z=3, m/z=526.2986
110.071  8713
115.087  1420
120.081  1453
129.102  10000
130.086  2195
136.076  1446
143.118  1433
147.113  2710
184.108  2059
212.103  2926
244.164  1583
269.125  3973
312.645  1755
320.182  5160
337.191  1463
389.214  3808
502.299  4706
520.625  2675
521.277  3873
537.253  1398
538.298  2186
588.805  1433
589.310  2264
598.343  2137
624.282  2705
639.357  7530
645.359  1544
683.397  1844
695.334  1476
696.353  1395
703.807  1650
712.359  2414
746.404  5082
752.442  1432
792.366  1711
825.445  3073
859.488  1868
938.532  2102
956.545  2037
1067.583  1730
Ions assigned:
110.07,immonium H
129.10,y1-18
130.09,y1-17
147.11,y1
184.11,a2
212.10,b2
269.13,b3
320.18,y5^2
389.21,y3
502.30,y4
520.63,p-17^3
538.30,b10^2
598.34,y10^2
639.36,y5
683.40,y12^2
695.33,b7-17
712.36,b7
752.44,y6
825.45,b8
938.53,b9
1067.58,y9
Top candidate: [Delta:H(2)C(2)]-ANGLKSDLIHINQK (likely, 80%); or other (long shot, 20%)

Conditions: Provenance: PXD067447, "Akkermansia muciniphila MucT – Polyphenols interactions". Species of origin: Akkermansia muciniphila ATCC BAA-835. Recorded for this sample: strain: MucT (ATCC BAA-835); material: cells; medium: basal medium; treatment: vehicle control; time: 12 h. Proteins were proteolysed with trypsin. These are HCD spectra acquired on Orbitrap Exploris 480.